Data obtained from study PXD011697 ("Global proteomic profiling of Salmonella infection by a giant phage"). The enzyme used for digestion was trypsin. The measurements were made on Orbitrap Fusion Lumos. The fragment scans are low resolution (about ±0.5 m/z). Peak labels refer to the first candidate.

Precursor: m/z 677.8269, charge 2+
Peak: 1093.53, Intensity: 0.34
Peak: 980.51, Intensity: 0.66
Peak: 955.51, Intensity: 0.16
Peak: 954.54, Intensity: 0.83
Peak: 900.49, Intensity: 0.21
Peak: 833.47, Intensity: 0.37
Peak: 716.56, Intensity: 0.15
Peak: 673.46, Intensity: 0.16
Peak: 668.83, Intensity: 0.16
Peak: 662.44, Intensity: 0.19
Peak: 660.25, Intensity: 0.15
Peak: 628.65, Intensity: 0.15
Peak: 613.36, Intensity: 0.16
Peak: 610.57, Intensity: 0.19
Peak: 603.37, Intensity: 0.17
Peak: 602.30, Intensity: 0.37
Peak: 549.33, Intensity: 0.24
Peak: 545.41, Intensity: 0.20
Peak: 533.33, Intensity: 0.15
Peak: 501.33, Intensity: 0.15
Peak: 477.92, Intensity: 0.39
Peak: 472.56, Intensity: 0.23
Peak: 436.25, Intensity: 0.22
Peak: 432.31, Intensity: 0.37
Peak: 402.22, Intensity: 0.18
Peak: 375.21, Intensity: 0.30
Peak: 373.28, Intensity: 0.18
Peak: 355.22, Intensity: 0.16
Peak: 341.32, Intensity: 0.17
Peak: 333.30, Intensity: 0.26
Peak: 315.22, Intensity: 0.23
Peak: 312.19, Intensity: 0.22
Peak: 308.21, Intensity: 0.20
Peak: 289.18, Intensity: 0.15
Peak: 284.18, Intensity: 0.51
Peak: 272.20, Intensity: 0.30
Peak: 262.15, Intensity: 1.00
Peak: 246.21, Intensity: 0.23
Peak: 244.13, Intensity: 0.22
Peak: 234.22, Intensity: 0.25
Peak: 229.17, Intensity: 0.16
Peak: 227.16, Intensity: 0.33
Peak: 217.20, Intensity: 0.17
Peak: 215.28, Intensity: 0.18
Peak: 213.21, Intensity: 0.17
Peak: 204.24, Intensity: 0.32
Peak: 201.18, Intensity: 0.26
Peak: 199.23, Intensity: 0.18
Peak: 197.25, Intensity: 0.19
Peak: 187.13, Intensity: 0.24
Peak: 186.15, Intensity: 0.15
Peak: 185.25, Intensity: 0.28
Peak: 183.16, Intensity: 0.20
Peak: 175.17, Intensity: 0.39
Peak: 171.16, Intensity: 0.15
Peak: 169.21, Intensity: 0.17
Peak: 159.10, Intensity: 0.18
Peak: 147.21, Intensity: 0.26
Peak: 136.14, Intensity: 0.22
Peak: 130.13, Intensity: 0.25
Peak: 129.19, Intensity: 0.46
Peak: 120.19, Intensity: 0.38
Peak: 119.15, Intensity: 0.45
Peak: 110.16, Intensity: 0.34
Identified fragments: {"147.21": "y1", "204.24": "y2", "333.30": "y3", "432.31": "y4", "545.41": "y5", "673.46": "y6", "833.47": "y7", "980.51": "y8", "1093.53": "y9", "262.15": "b2", "375.21": "b3", "129.19": "y1-H2O", "187.13": "y2-NH3", "315.22": "y3-H2O", "244.13": "b2-H2O", "234.22": "a2", "668.83": "precursor-H2O++"}
Peptide call: TC(cam)IFC(cam)QIVEGK
Reliability: confident, 99%
Next best: -
Precursor error: -2.1 ppm
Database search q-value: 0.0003
Precursor neutral mass: 1353.639 Da